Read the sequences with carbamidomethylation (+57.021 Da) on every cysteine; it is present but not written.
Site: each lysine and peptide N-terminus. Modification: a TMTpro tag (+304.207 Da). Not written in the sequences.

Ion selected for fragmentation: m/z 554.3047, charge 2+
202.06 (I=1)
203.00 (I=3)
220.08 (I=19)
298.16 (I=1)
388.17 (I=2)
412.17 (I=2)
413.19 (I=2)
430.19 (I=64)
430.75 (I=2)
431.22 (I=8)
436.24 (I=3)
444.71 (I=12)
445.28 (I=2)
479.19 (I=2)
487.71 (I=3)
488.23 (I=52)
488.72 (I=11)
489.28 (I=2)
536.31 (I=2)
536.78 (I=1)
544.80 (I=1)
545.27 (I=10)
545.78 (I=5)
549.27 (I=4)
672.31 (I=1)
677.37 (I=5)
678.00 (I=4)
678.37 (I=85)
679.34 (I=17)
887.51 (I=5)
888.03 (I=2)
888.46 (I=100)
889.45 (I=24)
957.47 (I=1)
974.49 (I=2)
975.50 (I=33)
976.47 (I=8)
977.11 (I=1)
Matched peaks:
  203.00 y2-NH3
  220.08 y2
  412.17 y4-H2O
  430.19 y4
  436.24 b1
  545.27 p-H2O++
  549.27 b2
  678.37 b3
  679.34 b3 iso1
  888.46 b5
  889.45 b5 iso1
  957.47 b6-H2O
  975.50 b6
  976.47 b6 iso1
Assignment: MIEPISN
Confidence: almost certain, 99%
Theoretical neutral mass: 1106.5966 Da
Mass error: -1.6 ppm
Intensity explained: 74%
Bonds covered: 5 of 6
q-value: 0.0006
Precursor neutral mass: 1106.595 Da

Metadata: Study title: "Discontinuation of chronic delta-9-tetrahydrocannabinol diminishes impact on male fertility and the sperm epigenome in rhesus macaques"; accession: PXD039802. Organism(s): Macaca mulatta. The peptides result from digestion with trypsin. Analysis was carried out on Orbitrap Fusion. The fragment scans are low resolution (about ±0.5 m/z).